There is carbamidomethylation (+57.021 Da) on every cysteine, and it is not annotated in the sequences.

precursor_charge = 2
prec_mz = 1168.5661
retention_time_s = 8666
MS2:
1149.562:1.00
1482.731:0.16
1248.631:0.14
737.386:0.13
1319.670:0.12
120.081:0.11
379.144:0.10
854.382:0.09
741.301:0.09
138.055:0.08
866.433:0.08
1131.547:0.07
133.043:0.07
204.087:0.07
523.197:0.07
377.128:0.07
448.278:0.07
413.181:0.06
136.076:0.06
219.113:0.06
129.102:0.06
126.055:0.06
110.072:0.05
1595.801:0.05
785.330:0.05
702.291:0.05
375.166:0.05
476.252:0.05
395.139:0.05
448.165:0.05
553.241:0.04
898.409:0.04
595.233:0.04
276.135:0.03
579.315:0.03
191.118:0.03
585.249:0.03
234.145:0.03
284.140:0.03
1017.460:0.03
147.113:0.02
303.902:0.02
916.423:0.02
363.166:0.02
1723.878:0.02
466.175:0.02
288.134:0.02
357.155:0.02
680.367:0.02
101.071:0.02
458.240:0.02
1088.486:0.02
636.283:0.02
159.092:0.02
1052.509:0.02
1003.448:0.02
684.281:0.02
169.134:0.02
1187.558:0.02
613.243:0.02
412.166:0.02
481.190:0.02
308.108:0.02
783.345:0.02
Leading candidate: AFCSFQIYAVPWQ[Deamidated]GTMTLSK
Assignment confidence: firm, 99%
Modified residues: deamidation on Q13
Chemical formula: C108H158N24O30S2
Precursor error: +6.8 ppm
Share of listed intensity explained: 83%
Bonds covered: 17 of 19
Protein match: Cystatin-C (CST3, P01034)
Position in protein: 121-140
Taxon: Homo sapiens
Precursor neutral mass: 2335.118 Da
Residues the ladder does not order: A1-F2, T17-L18
Peak annotations: 101.071 (immonium Q) | 120.081 (immonium F) | 129.102 (y1-H2O) | 133.043 (immonium C(cam)) | 136.076 (immonium Y) | 147.113 (y1) | 159.092 (immonium W) | 191.118 (a2) | 219.113 (b2) | 234.145 (y2) | 276.135 (int(FQ)) | 284.140 (int(PW)) | 308.108 (int(FC)) | 363.166 (int(SFQ)) | 377.128 (int(FCS-H2O)) | 379.144 (b3) | 395.139 (int(FCS)) | 413.181 (int(PWQ[Deamidated])) | 448.165 (b4-H2O) | 448.278 (y4) | 466.175 (b4) | 476.252 (int(SFQI)) | 523.197 (int(CSFQ)) | 579.315 (y5) | 585.249 (a5) | 595.233 (b5-H2O) | 613.243 (b5) | 680.367 (y6) | 702.291 (int(PWQ[Deamidated]GTM)) | 737.386 (y7) | 741.301 (b6) | 854.382 (b7) | 866.433 (y8) | 1017.460 (b8) | 1052.509 (y9) | 1088.486 (b9) | 1131.547 (y10-H2O) | 1149.562 (y10) | 1187.558 (b10) | 1248.631 (y11) | 1319.670 (y12) | 1482.731 (y13) | 1595.801 (y14) | 1723.878 (y15)

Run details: The sample under study is from Homo sapiens. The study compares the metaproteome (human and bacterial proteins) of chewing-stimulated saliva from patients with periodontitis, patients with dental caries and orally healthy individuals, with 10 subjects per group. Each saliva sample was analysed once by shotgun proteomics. The sample: material: stimulated saliva; extract: LysC and trypsin digest; method: nano-LC C18 reversed phase, Q Exactive HF, top12 DDA HCD. The peptides come from proteins digested with trypsin. Fragmentation by HCD.